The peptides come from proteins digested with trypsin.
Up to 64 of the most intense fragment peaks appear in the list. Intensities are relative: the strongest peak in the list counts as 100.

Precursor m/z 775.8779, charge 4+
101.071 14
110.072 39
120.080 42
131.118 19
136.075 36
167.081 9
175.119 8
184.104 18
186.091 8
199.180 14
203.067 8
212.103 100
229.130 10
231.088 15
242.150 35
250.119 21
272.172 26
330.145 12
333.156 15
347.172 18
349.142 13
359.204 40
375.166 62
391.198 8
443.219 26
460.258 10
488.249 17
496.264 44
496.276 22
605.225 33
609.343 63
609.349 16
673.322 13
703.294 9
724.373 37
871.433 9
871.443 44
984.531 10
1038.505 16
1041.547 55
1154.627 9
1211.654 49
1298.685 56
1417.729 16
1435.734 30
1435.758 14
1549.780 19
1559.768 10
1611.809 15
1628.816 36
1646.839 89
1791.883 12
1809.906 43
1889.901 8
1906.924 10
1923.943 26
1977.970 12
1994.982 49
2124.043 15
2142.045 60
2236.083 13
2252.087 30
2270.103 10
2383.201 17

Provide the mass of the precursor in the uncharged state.
Evaluating 4 × (m/z − 1.00728) gives 3099.482 Da.

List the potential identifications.
#1 DDPNYILQFANYPNHSGLGLFDIHSPR - very high, 99%

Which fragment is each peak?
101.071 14 immonium Q
110.072 39 immonium H
120.080 42 immonium F
131.118 19 ?
136.075 36 immonium Y
167.081 9 ?
175.119 8 y1
184.104 18 ?
186.091 8 ?
199.180 14 ?
203.067 8 a2
212.103 100 int PN
229.130 10 ?
231.088 15 ?
242.150 35 int LQ
250.119 21 ?
272.172 26 y2
330.145 12 ?
333.156 15 int FAN
347.172 18 int QFA
349.142 13 ?
359.204 40 y3
375.166 62 int PNY
391.198 8 int NYI
443.219 26 ?
460.258 10 int LQFA
488.249 17 int PNYI
496.264 44 y4
496.276 22 ?
605.225 33 b5
609.343 63 ?
609.349 16 y5
673.322 13 ?
703.294 9 ?
724.373 37 y6
871.433 9 ?
871.443 44 y7
984.531 10 y8
1038.505 16 ?
1041.547 55 y9
1154.627 9 y10
1211.654 49 y11
1298.685 56 y12
1417.729 16 y13-H2O
1435.734 30 y13
1435.758 14 ?
1549.780 19 y14
1559.768 10 ?
1611.809 15 ?
1628.816 36 y15-H2O
1646.839 89 y15
1791.883 12 y16-H2O
1809.906 43 y16
1889.901 8 ?
1906.924 10 y17-NH3
1923.943 26 y17
1977.970 12 y18-NH3
1994.982 49 y18
2124.043 15 y19-H2O
2142.045 60 y19
2236.083 13 ?
2252.087 30 y20-H2O
2270.103 10 y20
2383.201 17 y21

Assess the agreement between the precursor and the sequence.
We calculate m/z 775.8782, so the error is -0.4 ppm.

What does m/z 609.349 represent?
m/z: 609.349 | Ion: y5 | Description: the last 5 residues (IHSPR), charge 1+

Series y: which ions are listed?
y1, y2, y3, y4, y5, y6, y7, y8, y9, y10, y11, y12, y13, y14, y15, y16, y17, y18, y19, y20 and y21.

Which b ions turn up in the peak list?
b5.